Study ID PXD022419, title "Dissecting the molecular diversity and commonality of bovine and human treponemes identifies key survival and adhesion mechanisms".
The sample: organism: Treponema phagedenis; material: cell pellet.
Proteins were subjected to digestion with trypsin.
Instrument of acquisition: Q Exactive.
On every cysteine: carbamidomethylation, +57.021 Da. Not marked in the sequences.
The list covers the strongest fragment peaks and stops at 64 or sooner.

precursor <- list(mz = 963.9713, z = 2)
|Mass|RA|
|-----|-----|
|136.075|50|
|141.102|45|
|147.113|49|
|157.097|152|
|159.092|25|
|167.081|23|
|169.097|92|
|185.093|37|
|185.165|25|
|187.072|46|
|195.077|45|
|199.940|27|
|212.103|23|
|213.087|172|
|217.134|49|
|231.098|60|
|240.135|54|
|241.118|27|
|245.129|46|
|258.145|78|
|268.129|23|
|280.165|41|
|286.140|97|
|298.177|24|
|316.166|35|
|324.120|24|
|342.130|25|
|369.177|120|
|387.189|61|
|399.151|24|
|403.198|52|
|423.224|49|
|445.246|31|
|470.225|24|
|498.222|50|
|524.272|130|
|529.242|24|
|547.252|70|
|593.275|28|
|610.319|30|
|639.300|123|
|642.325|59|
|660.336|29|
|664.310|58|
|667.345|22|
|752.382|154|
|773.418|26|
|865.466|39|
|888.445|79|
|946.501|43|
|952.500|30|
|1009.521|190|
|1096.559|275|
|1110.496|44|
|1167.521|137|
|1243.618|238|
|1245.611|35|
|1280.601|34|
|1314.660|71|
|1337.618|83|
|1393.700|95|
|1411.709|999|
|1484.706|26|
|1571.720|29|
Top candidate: GVETEPAFSGSIIDTFEK (confidence 0.99)
Modifications: none
Matched intensity: 71%
Cleavages seen: 15 of 17
Observed mass: 1925.928 Da
Order not fixed by the main ion series: G1-V2, F16-E17
Peak annotations: 147.113 = y1 | 423.224 = y3 | 524.272 = y4 | 639.300 = y5 | 752.382 = y6 | 865.466 = y7 | 952.500 = y8 | 1009.521 = y9 | 1096.559 = y10 | 1243.618 = y11 | 1314.660 = y12 | 1411.709 = y13 | 157.097 = b2 | 286.140 = b3 | 387.189 = b4 | 1393.700 = y13-18 | 268.129 = b3-18 | 369.177 = b4-18 | 498.222 = b5-18 | 258.145 = a3 | 141.102 = int PA-28 | 169.097 = int PA | 213.087 = int ET-18 | 231.098 = int ET | 316.166 = int PAF | 403.198 = int PAFS | 547.252 = int PAFSGS